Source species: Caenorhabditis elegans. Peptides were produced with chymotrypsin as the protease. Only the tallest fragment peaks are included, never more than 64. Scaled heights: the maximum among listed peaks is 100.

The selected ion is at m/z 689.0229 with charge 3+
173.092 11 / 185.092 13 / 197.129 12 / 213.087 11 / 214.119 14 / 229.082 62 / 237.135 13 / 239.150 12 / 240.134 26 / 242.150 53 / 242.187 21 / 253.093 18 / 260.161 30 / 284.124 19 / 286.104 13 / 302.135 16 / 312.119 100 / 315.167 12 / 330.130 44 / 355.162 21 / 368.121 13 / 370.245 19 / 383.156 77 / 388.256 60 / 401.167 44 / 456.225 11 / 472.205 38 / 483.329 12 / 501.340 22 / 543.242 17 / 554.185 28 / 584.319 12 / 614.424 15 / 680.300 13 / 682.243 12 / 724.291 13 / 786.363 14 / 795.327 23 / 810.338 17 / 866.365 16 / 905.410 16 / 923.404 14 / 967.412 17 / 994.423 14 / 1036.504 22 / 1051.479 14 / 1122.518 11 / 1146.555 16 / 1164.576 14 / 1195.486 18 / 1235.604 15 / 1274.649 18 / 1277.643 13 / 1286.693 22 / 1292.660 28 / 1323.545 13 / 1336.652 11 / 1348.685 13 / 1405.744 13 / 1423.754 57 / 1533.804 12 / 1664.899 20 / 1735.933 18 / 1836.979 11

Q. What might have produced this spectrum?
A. (ac)-GETAAAVHDDADQKIIKQL
Probability: 99%

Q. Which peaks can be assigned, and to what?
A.
| m/z | ion |
|---|---|
| 173.09 | int. TA |
| 214.12 | int. AAA |
| 229.08 | b2 |
| 237.14 | int. VH |
| 242.15 | y2-H2O |
| 242.19 | int. KI |
| 253.09 | int. HD |
| 260.16 | y2 |
| 302.14 | a3 |
| 312.12 | b3-H2O |
| 315.17 | int. TAAA |
| 330.13 | b3 |
| 368.12 | int. HDD |
| 370.25 | y3-H2O |
| 383.16 | b4-H2O |
| 388.26 | y3 |
| 401.17 | b4 |
| 472.21 | b5 |
| 483.33 | y4-H2O |
| 501.34 | y4 |
| 543.24 | b6 |
| 614.42 | y5 |
| 1195.49 | b12 |
| 1286.69 | y11 |
| 1323.55 | b13 |
| 1405.74 | y12-H2O |
| 1423.75 | y12 |
| 1664.90 | y15 |
| 1735.93 | y16 |
| 1836.98 | y17 |

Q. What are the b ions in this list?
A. b2, b3, b4, b5, b6, b12 and b13.

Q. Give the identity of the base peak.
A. The peak at m/z 312.119 belongs to b3-H2O, i.e. the first 3 residues (GET), charge 1+ after loss of water.